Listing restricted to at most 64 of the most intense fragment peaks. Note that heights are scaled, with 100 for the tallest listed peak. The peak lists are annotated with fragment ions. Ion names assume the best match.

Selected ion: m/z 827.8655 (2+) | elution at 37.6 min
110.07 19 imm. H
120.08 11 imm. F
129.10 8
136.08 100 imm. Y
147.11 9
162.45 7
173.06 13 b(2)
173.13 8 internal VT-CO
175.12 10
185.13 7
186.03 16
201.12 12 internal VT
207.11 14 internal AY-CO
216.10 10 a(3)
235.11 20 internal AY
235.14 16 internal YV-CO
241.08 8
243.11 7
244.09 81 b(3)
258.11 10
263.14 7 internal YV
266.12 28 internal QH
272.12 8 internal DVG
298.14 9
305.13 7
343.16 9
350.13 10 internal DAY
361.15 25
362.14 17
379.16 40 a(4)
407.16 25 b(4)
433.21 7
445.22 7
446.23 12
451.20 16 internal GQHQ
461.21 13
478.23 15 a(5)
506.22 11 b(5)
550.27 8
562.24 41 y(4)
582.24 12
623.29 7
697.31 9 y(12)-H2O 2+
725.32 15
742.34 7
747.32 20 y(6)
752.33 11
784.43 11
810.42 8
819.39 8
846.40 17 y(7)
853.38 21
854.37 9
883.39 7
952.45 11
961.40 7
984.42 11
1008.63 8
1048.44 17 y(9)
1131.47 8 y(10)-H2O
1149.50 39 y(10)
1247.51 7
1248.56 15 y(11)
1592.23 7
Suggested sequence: GDAYVTSDVGQHQMF (confident)
Modified residues: none | Chemical formula: C71H103N19O25S | Monoisotopic mass: 1653.7093 Da | Error: +4.3 ppm | Share of listed intensity explained: 63% | Backbone bonds with an ion: 8 of 14 | Cleavage: one end was not made by the enzyme | Order not shown by the fragments: G1-D2, S7-D8, G10-Q11, H12-F15

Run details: Enzyme used for proteolysis: trypsin. The peptide ions were fragmented by HCD; the mass spectrometer was Q Exactive.